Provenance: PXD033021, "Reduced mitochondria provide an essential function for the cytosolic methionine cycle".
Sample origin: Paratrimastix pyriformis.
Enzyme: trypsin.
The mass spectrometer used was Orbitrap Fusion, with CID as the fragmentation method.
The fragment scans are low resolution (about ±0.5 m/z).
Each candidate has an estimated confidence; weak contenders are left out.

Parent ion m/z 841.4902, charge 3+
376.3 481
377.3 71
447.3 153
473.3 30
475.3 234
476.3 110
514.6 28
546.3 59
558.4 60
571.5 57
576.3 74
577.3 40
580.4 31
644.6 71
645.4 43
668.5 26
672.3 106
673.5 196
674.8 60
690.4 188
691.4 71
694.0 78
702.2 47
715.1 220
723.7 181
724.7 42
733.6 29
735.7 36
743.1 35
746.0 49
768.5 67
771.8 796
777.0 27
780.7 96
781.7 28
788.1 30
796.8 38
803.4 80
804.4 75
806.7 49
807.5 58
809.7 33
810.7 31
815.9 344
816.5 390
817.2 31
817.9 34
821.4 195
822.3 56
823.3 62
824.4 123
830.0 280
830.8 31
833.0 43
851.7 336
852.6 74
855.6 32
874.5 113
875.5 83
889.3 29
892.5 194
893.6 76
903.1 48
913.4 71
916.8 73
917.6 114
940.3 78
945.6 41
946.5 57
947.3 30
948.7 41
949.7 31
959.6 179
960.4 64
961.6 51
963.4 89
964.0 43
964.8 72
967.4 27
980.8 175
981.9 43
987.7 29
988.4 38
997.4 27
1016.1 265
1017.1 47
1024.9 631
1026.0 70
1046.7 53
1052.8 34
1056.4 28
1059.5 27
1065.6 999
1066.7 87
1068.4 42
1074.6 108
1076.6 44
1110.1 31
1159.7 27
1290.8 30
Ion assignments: y1 376.3, y1 M+1 377.3, y2 475.3, y3-H2O 558.4, y3 576.3, y4-H2O 672.3, y4 690.4, y4 M+1 691.4, b12-H2O(2+) 715.1, b12(2+) 723.7, b13(2+) 780.7, y5-H2O 803.4, b14(2+) 815.9, y5 821.4, y5 M+1 822.3, y14-H2O(2+) 830.0, b15(2+) 851.7, y6-H2O 874.5, y6 892.5, y6 M+1 893.6, y7-H2O 945.6, b7 959.6, b7 M+1 960.4, b18(2+) 1024.9, b8 1046.7, b19-H2O(2+) 1065.6, b19(2+) 1074.6, y8 1076.6
Leading candidate: (+229.16)-TLTSTLISLEGTLAAMNTVK(+229.16)
Confidence in the match: 0.99
Molecular formula: C105[13C]8H198N24[15N]2O35S
Calculated monoisotopic mass: 2521.4443 Da
Intensity explained: 52%
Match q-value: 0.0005
Measured neutral mass: 2521.449 Da